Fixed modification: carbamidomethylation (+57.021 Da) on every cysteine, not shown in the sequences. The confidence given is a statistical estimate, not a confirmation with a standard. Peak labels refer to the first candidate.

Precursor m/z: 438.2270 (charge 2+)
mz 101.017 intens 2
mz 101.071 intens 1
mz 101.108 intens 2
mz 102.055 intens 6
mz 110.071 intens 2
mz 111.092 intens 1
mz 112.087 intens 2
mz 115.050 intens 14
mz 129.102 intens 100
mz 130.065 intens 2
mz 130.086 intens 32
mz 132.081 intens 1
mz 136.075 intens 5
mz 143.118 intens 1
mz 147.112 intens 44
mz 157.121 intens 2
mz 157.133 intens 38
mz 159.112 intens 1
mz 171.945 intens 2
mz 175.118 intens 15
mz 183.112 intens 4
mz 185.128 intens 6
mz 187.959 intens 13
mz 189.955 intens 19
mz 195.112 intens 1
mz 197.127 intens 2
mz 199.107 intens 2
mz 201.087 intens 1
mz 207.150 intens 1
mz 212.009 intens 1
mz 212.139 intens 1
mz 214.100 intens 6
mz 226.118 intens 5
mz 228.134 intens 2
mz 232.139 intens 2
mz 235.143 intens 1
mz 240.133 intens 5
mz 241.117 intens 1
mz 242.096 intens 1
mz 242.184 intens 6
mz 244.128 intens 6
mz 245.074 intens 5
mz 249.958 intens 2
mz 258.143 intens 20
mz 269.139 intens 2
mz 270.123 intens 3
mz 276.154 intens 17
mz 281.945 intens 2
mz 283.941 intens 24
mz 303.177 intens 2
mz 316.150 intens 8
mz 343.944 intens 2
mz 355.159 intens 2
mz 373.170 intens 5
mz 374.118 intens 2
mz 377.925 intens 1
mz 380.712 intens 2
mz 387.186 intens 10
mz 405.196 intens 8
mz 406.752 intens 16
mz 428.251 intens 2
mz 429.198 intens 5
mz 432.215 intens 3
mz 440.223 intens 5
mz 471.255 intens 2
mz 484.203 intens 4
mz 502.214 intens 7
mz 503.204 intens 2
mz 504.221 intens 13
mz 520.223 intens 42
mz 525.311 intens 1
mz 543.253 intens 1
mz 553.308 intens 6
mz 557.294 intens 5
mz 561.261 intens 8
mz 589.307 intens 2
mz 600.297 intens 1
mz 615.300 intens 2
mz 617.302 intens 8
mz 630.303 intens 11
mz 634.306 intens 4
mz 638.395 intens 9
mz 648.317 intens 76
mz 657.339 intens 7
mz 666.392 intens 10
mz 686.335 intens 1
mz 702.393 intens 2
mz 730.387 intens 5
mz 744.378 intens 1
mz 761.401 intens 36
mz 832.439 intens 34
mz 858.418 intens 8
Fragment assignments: y1 = 147.112; y2 = 276.154; y3 = 405.196; y4 = 520.223; y5 = 648.317; y6 = 761.401; b1 = 115.050; b2 = 228.134; b4 = 471.255; b5 = 600.297; y1-H2O = 129.102; y1-NH3 = 130.086; y2-H2O = 258.143; y3-H2O = 387.186; y4-H2O = 502.214; y5-H2O = 630.303; y5-NH3++ = 316.150; y6-NH3 = 744.378; int. LK = 242.184; int. KD = 244.128; int. DE = 245.074; int. KDE-H2O = 355.159; int. KDE = 373.170; int. DEE = 374.118; immonium K = 101.108; immonium E = 102.055
Interpretation: [Carbamyl]-ALKDEEK, probability 90%
Modifications: carbamylation on the N-terminus; Bonds covered: 6 of 6; Observed mass: 874.439 Da

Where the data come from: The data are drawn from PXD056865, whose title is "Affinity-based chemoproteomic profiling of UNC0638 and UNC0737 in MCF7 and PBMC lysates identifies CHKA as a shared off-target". The sample was sourced from Homo sapiens. Sample conditions: strain: peripheral blood mononuclear cells; material: whole cell lysate; extract: affinity pull-down on immobilised UNC0965 (biotinylated UNC0638). Peptides were produced with trypsin as the protease. Analysis was carried out on Q Exactive. Fragments with a clear isotope pattern were recalculated as singly charged ions.